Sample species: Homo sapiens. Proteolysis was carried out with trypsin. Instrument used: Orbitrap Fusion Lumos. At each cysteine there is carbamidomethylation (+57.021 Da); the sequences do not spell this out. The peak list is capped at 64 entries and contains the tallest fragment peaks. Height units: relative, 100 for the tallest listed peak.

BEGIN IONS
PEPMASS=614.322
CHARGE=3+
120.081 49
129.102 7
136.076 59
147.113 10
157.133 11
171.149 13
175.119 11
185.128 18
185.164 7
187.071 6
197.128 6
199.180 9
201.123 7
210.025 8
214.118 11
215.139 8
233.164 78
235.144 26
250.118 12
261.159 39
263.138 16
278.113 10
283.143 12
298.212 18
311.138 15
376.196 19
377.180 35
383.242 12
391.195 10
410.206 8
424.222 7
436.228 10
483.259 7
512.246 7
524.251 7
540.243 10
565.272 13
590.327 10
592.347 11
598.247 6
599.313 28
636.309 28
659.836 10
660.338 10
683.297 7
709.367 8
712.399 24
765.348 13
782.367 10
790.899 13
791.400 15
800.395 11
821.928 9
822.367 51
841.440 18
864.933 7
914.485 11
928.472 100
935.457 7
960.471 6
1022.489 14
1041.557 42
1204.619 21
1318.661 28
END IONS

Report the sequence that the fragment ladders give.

The neutral mass of the precursor (m/z 614.322, 3+) is 1839.944 Da.

Reading the y ions from the C-terminus, with water plus a proton (19.018) as the start:
y1 147.113: +128.095 = K
y3 383.242: +236.129 = a gap that could be H + V
y5 599.313: +216.071 = a gap that could be D + T, or E + S
y6 712.399: +113.086 = L/I
y7 841.440: +129.041 = E
y8 928.472: +87.032 = S
y9 1041.557: +113.085 = L/I
y10 1204.619: +163.062 = Y
y11 1318.661: +114.042 = N
From the last y ion to the intact peptide (MH+): 522.29 = a gap of unknown composition

b ions: N-terminus first, starting mass one proton (1.007):
b2 261.159: +260.152 = a gap that could be F + L/I
b3 424.222: +163.063 = Y
b(n) 800.395: +376.173 = a gap of unknown composition

From b 424.222, y 1318.661 and the neutral mass: 99.08 = V

From these steps alone: {260.152}YVNYLSEL{216.071}{236.129}K. Read L as L or I.

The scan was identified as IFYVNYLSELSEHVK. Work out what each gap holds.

The gap of 260.152 is IF, calculated 260.152.
The gap of 216.071 is SE, calculated 216.075.
The gap of 236.129 is HV, calculated 236.127.
Peptide mass: 1839.941 Da (calculated).

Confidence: 0.99
Annotation: 120.081 (immonium F); 129.102 (y1-18); 136.076 (immonium Y); 147.113 (y1); 201.123 (int(LS)); 214.118 (int(VN)); 233.164 (a2); 235.144 (int(YV-28)); 250.118 (int(NY-28)); 261.159 (b2); 263.138 (int(YV)); 278.113 (int(NY)); 283.143 (int(FY-28)); 311.138 (int(FY)); 377.180 (int(YVN)); 383.242 (y3); 391.195 (int(NYL)); 410.206 (int(FYV)); 424.222 (b3); 524.251 (int(FYVN)); 540.243 (int(YVNY)); 599.313 (y5); 659.836 (y11(2+)); 660.338 (y11(2+) isotope); 709.367 (y12(2+)); 712.399 (y6); 790.899 (y13(2+)); 791.400 (y13(2+) isotope); 800.395 (b6); 841.440 (y7); 928.472 (y8); 1041.557 (y9); 1204.619 (y10); 1318.661 (y11)